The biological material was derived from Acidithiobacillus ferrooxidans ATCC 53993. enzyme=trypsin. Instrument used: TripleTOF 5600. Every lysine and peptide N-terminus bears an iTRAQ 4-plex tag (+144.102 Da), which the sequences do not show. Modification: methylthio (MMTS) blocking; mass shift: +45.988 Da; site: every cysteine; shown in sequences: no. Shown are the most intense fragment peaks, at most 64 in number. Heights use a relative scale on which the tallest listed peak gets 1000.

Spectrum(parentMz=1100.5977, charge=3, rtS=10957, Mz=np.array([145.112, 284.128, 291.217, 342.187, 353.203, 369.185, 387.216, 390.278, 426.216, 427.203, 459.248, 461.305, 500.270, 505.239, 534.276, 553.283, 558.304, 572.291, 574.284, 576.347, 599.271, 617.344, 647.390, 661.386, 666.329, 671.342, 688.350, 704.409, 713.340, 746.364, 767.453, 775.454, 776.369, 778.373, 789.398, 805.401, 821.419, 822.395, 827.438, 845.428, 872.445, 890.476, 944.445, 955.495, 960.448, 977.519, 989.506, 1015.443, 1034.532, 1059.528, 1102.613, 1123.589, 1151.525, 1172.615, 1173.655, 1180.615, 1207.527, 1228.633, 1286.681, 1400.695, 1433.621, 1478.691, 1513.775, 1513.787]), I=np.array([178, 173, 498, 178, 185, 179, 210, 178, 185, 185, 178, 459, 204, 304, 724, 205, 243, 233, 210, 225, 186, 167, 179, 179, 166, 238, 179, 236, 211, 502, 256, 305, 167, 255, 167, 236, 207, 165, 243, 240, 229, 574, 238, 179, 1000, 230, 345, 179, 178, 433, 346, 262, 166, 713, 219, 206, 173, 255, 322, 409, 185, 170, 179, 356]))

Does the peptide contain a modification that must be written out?
No modification to report.

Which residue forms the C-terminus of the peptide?
Lysine, i.e. K.

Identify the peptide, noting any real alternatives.
1. NQFPDVDVIGGNIATGEAALALVDAGADAVK (fairly confident, 90%)

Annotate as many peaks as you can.
| m/z | ion |
|---|---|
| 291.217 | y1 |
| 387.216 | b2 |
| 390.278 | y2 |
| 534.276 | b3 |
| 576.347 | y4 |
| 647.390 | y5 |
| 704.409 | y6 |
| 746.364 | b5 |
| 775.454 | y7 |
| 845.428 | b6 |
| 872.445 | y8-H2O |
| 890.476 | y8 |
| 960.448 | b7 |
| 1059.528 | b8 |
| 1102.613 | y10 |
| 1172.615 | b9 |
| 1173.655 | y11 |
| 1400.695 | b12 |
| 1513.775 | b13 |